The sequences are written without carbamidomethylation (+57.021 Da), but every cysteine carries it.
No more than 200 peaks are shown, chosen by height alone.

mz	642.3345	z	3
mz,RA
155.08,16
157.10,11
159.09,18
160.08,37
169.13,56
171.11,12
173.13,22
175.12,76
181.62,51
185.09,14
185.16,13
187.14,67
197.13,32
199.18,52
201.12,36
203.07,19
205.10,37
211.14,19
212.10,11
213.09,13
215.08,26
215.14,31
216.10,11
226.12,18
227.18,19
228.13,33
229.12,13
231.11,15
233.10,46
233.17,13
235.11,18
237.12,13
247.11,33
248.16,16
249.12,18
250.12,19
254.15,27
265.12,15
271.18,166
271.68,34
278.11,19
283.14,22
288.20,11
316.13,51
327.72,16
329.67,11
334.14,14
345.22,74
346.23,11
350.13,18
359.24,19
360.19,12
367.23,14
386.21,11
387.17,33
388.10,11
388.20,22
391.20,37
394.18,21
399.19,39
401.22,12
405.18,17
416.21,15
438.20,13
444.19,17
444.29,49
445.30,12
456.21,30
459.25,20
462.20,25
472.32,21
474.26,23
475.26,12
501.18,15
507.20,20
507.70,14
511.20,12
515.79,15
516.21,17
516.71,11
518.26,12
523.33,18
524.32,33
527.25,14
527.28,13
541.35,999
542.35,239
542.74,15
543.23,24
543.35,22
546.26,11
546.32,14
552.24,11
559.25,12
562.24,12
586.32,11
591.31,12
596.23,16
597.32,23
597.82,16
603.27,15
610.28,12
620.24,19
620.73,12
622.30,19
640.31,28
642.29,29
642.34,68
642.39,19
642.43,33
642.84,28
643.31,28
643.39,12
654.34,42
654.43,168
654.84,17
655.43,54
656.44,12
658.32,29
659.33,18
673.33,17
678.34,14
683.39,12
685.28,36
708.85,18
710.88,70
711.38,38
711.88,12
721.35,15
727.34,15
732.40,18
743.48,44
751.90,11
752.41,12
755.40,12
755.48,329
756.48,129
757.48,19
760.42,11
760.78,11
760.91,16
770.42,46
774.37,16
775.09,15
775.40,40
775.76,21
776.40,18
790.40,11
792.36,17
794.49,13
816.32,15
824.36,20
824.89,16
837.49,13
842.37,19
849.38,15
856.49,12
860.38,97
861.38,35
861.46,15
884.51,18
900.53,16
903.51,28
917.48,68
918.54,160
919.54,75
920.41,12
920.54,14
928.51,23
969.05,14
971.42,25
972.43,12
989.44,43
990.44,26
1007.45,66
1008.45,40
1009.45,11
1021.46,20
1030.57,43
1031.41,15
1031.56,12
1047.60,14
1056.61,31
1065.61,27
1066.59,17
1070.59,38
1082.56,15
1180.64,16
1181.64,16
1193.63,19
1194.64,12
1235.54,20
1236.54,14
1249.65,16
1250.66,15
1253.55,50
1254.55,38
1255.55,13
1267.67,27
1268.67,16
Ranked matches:
1. MTTAGPVSDFYTLPVGIR	0.99
Formula: C87H137N21O26S
Theoretical neutral mass: 1923.9764 Da
Precursor mass error: +2.7 ppm
Intensity explained: 62%
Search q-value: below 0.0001
Residues whose order the peaks leave open: M1-T2
Identified fragments: 175.12 (y1), 288.20 (y2), 345.22 (y3), 444.29 (y4), 541.35 (y5), 271.18 (y5(2+)), 654.43 (y6), 327.72 (y6(2+)), 755.48 (y7), 918.54 (y8), 1065.61 (y9), 1180.64 (y10), 1267.67 (y11), 732.40 (y13(2+)), 760.91 (y14(2+)), 233.10 (b2), 334.14 (b3), 405.18 (b4), 462.20 (b5), 559.25 (b6), 658.32 (b7), 860.38 (b9), 1007.45 (b10), 524.32 (y5-NH3), 900.53 (y8-H2O), 1047.60 (y9-H2O), 1249.65 (y11-H2O), 751.90 (y14-H2O(2+)), 215.08 (b2-H2O), 316.13 (b3-H2O), 387.17 (b4-H2O), 444.19 (b5-H2O), 640.31 (b7-H2O), 727.34 (b8-H2O), 842.37 (b9-H2O), 989.44 (b10-H2O), 1253.55 (b12-H2O), 205.10 (a2), 155.08 (int GP), 169.13 (int PV-CO), 171.11 (int GI), 187.14 (int TL-CO), 197.13 (int PV), 203.07 (int SD), 211.14 (int LP), 215.14 (int TL), 226.12 (int AGP), 237.12 (int YT-CO), 247.11 (int YT-H2O), 254.15 (int GPV), 265.12 (int YT), 350.13 (int SDF), 367.23 (int LPVG), 399.19 (int PVSD), 546.26 (int PVSDF), 271.68 (y5(2+) iso1), 346.23 (y3 iso1), 445.30 (y4 iso1), 542.35 (y5 iso1), 543.35 (y5 iso2), 655.43 (y6 iso1), 656.44 (y6 iso2), 659.33 (b7 iso1), 752.41 (y14-H2O(2+) iso1), 756.48 (y7 iso1), 757.48 (y7 iso2), 861.38 (b9 iso1), 919.54 (y8 iso1), 920.54 (y8 iso2), 990.44 (b10-H2O iso1), 1008.45 (b10 iso1), 1009.45 (b10 iso2), 1181.64 (y10 iso1), 1250.66 (y11-H2O iso1), 1254.55 (b12-H2O iso1), 1255.55 (b12-H2O iso2), 1268.67 (y11 iso1)
Another precursor seems to contribute: VGLTNYAAAYCTGLLLAR (3+, m/z 643.01): 157.10 (b2), 359.24 (y3), 472.32 (y4), 642.43 (y6), 743.48 (y7), 790.40 (b8), 903.51 (y8)

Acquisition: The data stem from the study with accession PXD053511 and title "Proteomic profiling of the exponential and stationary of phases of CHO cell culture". Species: Cricetulus griseus. Conditions of this sample: strain: CHO-K1GS (non-antibody producing); material: cell pellet; medium: CD FortiCHO with 4 mM L-glutamine; treatment: cycloheximide before harvest; dose: 100 µg/ml for 5 min; time: 96 h (exponential phase). Peptides were produced with trypsin as the protease. Acquired on Orbitrap Eclipse with HCD.